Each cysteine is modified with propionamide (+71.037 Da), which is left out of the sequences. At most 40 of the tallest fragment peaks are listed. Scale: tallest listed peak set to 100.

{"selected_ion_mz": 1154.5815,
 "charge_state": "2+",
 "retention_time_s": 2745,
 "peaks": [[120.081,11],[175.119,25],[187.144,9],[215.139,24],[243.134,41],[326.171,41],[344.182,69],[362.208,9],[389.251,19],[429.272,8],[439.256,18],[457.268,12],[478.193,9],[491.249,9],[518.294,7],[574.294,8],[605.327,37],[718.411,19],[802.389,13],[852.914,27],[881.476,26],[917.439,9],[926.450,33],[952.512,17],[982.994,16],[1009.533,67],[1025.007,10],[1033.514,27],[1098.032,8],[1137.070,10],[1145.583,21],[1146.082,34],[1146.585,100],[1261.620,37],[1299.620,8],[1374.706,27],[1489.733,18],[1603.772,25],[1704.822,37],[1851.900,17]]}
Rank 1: IETLFTNDLDHGAYISETLR
How sure: high, 99%
Chemical formula: C102H158N26O35; Error: +4.4 ppm; Bond coverage: 18 of 19; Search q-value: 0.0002; Order not fixed by the main ion series: T18-L19
Fragment ions: 1146.585 = y10+ | 344.182 = b3+ | 1009.533 = y9+ | 243.134 = b2+ | 326.171 = b3-H2O+ | 605.327 = y5+ | 1704.822 = y15+ | 1261.620 = y11+ | 1146.082 = prec-H2O++ iso1 | 926.450 = y16++ | 1033.514 = y18++ | 1374.706 = y12+ | 852.914 = y15++ | 881.476 = y7+ | 175.119 = y1+ | 1603.772 = y14+ | 215.139 = a2+ | 1145.583 = prec-H2O++ | 718.411 = y6+ | 389.251 = y3+ | 439.256 = b4-H2O+ | 1489.733 = y13+ | 952.512 = y8+ | 1851.900 = y16+ | 982.994 = y17++ | 802.389 = y14++ | 457.268 = b4+ | 120.081 = imm. F | 1025.007 = y18-NH3++ | 362.208 = internal-TLF | 478.193 = internal-FTND | 491.249 = internal-ETLF | 1098.032 = y19++ | 429.272 = a4+ | 1299.620 = b11+ | 518.294 = y4+

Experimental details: Digestion: trypsin. The mass spectrometer was Q Exactive.